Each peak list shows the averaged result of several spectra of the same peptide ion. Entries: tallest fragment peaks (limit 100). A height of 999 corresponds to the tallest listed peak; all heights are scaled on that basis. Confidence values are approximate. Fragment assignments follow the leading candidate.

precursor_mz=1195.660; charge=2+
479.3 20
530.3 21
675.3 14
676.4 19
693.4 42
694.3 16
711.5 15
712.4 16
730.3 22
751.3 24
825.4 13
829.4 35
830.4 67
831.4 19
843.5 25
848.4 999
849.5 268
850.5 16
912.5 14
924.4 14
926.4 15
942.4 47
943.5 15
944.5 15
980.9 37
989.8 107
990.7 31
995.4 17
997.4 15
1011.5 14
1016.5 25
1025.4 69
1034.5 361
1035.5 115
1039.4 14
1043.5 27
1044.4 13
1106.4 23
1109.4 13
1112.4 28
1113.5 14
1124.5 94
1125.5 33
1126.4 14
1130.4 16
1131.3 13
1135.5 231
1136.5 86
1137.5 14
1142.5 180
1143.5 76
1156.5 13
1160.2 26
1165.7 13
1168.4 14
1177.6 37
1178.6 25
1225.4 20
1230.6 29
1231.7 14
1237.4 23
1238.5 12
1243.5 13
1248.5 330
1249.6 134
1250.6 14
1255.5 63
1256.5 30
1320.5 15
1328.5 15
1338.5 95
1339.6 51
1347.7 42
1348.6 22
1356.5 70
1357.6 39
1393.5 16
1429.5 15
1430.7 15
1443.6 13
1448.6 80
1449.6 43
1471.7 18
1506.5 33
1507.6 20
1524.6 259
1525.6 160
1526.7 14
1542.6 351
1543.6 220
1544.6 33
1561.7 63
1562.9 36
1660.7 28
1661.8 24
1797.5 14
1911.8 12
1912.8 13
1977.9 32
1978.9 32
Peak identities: 479.3 y4, 751.3 y7, 848.4 y8, 1034.5 y9, 1135.5 y10, 1248.5 y11, 1347.7 y12, 1448.6 y13, 1561.7 y14, 1660.7 y15, 1977.9 y18, 989.8 y18²⁺, 730.3 b7, 829.4 b8, 942.4 b9, 1043.5 b10, 1142.5 b11, 1255.5 b12, 1356.5 b13, 1542.6 b14, 830.4 y8-H2O, 1230.6 y11-H2O, 1025.4 b10-H2O, 1124.5 b11-H2O, 1338.5 b13-H2O, 1524.6 b14-H2O, 831.4 y8-H2O 13C, 849.5 y8 13C, 943.5 b9 13C, 1035.5 y9 13C, 1044.4 b10 13C, 1125.5 b11-H2O 13C, 1136.5 y10 13C, 1143.5 b11 13C, 1231.7 y11-H2O 13C, 1249.6 y11 13C, 1256.5 b12 13C, 1339.6 b13-H2O 13C, 1348.6 y12 13C, 1357.6 b13 13C, 1449.6 y13 13C, 1525.6 b14-H2O 13C, 1543.6 b14 13C, 1661.8 y15 13C, 1978.9 y18 13C
Peptide: IEVAPGYVITVLTWPGTNPLLH [very strong, 99%]
Calculated mass: 2389.3046 Da | Bonds covered: 11 of 21 | From protein: Aminoacylase-1A (Acy1a, Q6AYS7) | Organism: Rattus norvegicus | Order taken from the database: I1-A4, P5-Y7, G16-N18, P19-H22

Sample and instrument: Organism: Rattus norvegicus. Method used for fragmentation: CID. MS2 resolution: low (0.5 m/z tolerance).